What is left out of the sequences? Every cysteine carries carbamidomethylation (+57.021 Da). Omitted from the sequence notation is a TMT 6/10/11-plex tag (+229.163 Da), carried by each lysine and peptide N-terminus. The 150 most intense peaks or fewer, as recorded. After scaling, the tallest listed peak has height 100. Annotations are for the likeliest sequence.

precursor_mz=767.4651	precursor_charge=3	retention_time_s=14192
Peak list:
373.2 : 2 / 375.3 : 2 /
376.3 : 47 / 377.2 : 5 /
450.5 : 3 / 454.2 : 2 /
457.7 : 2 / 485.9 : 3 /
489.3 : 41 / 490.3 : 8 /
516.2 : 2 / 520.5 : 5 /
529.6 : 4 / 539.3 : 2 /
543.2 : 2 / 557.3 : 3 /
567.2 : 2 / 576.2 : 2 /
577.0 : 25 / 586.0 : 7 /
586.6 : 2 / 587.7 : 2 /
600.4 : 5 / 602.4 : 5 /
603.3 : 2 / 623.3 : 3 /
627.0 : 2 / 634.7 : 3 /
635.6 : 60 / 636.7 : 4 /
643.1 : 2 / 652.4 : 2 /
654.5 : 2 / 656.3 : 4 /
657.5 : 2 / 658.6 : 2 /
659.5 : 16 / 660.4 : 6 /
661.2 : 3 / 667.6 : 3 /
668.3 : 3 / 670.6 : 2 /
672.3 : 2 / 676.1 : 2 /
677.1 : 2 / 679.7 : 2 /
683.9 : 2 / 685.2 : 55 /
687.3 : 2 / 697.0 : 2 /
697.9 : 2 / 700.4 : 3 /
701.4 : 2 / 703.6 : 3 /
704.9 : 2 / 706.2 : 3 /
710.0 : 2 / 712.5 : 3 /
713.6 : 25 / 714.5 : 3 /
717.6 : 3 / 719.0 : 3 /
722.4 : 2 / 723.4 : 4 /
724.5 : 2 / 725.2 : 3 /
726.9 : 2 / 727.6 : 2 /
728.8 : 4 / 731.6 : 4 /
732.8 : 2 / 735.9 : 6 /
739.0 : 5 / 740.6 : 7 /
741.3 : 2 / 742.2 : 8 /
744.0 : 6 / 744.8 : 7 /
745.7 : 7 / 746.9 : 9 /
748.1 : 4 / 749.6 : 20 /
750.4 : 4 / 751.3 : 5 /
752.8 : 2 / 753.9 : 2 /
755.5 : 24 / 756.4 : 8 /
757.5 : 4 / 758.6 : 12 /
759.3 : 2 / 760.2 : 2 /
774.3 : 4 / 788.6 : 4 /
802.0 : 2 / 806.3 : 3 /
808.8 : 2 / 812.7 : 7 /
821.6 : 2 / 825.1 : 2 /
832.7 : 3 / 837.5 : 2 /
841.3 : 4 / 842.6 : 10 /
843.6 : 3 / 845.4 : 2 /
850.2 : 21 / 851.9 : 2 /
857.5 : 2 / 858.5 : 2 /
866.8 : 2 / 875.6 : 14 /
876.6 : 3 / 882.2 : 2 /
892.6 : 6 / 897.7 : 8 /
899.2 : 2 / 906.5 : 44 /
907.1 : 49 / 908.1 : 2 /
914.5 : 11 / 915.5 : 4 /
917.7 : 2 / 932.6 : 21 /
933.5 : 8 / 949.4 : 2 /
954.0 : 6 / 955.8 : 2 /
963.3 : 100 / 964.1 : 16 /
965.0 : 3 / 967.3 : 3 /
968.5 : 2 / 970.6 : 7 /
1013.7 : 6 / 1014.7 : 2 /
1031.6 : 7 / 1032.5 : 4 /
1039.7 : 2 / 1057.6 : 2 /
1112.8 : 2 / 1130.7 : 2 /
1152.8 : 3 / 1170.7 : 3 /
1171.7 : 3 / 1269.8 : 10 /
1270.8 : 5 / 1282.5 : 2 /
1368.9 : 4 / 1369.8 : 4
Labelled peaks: 376.3 (y(1)), 489.3 (y(2)), 602.4 (y(3)), 659.5 (y(4)), 875.6 (y(6)), 932.6 (y(7)), 1031.6 (y(8)), 1130.7 (y(9)), 600.4 (b(4)), 842.6 (b(6)), 970.6 (b(8)), 1057.6 (b(9)), 1170.7 (b(10)), 1269.8 (b(11)), 635.6 (b(11)(2+)), 1368.9 (b(12)), 685.2 (b(12)(2+)), 850.2 (b(16)(2+)), 906.5 (b(17)(2+)), 963.3 (b(18)(2+)), 914.5 (y(7)-H2O), 1013.7 (y(8)-H2O), 577.0 (b(10)-H2O(2+)), 897.7 (b(17)-H2O(2+)), 713.6 (b(5) or b(13)(2+)), 377.2 (y(1) M+1), 490.3 (y(2) M+1), 603.3 (y(3) M+1), 660.4 (y(4) M+1), 843.6 (b(6) M+1), 876.6 (y(6) M+1), 915.5 (y(7)-H2O M+1), 933.5 (y(7) M+1), 1032.5 (y(8) M+1), 1171.7 (b(10) M+1), 1270.8 (b(11) M+1), 1369.8 (b(12) M+1)
Plausible peptides:
1. SLAVLEGASLVVGTDGLIK, probability 99%
Modifications: only the fixed ones
Chemical formula: C98[13C]8H184N22[15N]2O31
Monoisotopic mass: 2299.3768 Da
Error: -1.5 ppm
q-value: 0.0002
Organism: Rattus norvegicus
Residues whose order the peaks leave open: S1-V4, L5-E6, G7-A8, T14-D15

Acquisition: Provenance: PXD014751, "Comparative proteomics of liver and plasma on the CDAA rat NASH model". Species of origin: Rattus norvegicus. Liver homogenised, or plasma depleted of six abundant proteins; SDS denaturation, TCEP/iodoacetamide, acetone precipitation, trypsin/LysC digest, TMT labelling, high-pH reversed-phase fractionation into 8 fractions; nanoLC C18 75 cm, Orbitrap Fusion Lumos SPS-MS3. The sample: strain: Han Wistar (RjHan:WI); time: 12 weeks on diet; diet: CDAA and CSAA animals mixed in one TMT plex. The protein sample was treated with trypsin for digestion. Tandem mass spectra were obtained on Orbitrap Fusion Lumos by means of CID fragmentation. Fragment m/z values are accurate only to about 0.5.